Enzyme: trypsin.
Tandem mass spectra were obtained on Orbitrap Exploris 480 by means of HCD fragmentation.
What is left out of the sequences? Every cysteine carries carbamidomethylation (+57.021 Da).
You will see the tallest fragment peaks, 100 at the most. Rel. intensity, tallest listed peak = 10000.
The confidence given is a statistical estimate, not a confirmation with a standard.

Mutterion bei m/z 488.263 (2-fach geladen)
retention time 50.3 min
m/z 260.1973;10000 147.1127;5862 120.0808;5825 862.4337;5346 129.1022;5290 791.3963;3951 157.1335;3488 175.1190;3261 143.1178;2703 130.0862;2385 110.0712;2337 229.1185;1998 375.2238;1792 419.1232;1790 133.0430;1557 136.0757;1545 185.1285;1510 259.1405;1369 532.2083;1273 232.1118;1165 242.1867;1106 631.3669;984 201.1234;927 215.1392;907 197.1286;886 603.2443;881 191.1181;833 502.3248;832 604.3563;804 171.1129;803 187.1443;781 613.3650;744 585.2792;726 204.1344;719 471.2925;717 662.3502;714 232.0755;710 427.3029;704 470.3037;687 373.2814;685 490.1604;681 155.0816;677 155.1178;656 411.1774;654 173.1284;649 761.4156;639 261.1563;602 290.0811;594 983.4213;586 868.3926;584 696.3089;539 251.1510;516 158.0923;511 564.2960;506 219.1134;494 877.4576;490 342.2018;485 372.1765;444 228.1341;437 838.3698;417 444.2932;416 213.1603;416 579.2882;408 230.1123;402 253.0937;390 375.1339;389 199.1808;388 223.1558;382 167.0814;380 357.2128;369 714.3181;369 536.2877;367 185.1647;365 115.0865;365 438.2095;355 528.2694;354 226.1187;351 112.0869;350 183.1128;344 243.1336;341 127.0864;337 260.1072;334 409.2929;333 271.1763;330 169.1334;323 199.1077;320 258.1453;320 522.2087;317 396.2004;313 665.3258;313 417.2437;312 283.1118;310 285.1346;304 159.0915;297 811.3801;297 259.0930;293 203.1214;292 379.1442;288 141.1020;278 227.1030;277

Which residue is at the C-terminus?
Residue: lysine (K).

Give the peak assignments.
147.1127 = y1 +K, 260.1973 = y2 +L, 373.2814 = y3 +L, 502.3248 = y4 +E, 631.3669 = y5 +E, 791.3963 = y6 +C, 396.2004 = y6(2+), 862.4337 = y7 +A, 185.1285 = b2 +IA, 603.2443 = b5 +CEE, 129.1022 = y1-H2O, 130.0862 = y1-NH3, 242.1867 = y2-H2O, 157.1335 = a2, 372.1765 = int. EEL, 419.1232 = int. CEE, 490.1604 = int. ACEE, 532.2083 = int. CEEL, 133.0430 = C(cam) immonium

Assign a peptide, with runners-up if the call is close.
IACEELLK - 99%

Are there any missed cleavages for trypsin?
No missed cleavages.

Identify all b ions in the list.
b2 and b5.

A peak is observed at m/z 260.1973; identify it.
That's y2 at m/z 260.1973, in other words the last 2 residues (LK), charge 1+.